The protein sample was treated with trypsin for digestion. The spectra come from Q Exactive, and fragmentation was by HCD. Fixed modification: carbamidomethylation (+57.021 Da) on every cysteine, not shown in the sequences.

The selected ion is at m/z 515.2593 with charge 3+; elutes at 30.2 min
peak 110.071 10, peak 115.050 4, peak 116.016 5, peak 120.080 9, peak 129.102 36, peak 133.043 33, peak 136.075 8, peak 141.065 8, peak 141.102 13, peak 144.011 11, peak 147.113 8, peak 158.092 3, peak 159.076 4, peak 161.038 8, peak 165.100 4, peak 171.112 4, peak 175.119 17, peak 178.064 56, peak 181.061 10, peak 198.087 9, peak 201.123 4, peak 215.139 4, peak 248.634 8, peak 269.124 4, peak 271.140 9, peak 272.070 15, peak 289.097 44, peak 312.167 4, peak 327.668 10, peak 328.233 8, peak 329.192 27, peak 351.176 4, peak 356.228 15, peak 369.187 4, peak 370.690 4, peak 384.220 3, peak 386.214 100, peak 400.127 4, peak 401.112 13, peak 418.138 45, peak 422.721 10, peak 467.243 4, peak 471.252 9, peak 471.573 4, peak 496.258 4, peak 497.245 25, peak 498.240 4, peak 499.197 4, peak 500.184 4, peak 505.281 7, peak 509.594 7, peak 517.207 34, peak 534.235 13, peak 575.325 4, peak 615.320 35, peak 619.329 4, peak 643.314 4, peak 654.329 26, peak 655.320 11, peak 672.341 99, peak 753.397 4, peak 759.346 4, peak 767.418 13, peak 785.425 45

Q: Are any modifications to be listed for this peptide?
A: Yes, specifically a diglycine remnant of ubiquitin on K5.

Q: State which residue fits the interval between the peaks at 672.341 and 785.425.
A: The observed gap, 113.084, agrees with the residue mass of leucine or isoleucine (L/I), 113.084.

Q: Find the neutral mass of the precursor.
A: Taking the proton mass 1.00728 off the m/z and then multiplying by 3 gives 1542.756 Da.

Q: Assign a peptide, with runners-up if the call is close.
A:
1. CQEVK(+114.04)LGTQGPGR, probability 0.99

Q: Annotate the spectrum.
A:
- y1 +R, 175.119
- y3 +PG, 329.192
- y3++, 165.100
- y4 +G, 386.214
- y6 +TQ, 615.320
- y7 +G, 672.341
- y8 +L, 785.425
- b2 +CQ, 289.097
- b3 +E, 418.138
- b4 +V, 517.207
- b5 +K(+114.04), 759.346
- y1-NH3, 158.092
- y3-NH3, 312.167
- y4-NH3, 369.187
- y5-NH3, 497.245
- y7-H2O, 654.329
- y7-NH3, 655.320
- y7-H2O++, 327.668
- y8-H2O, 767.418
- y9-H2O++, 505.281
- y11-H2O++, 619.329
- b2-NH3, 272.070
- b3-H2O, 400.127
- b3-NH3, 401.112
- b4-H2O, 499.197
- b4-NH3, 500.184
- a1, 133.043
- int(GT-H2O), 141.065
- int(GT), 159.076
- int(LG), 171.112
- int(K(+114.04)L-CO), 328.233
- int(K(+114.04)L), 356.228
- int(EVK(+114.04)), 471.252

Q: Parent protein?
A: Ras GTPase-activating protein 4 (Rasa4, Q6PFQ7), residues 276 to 288.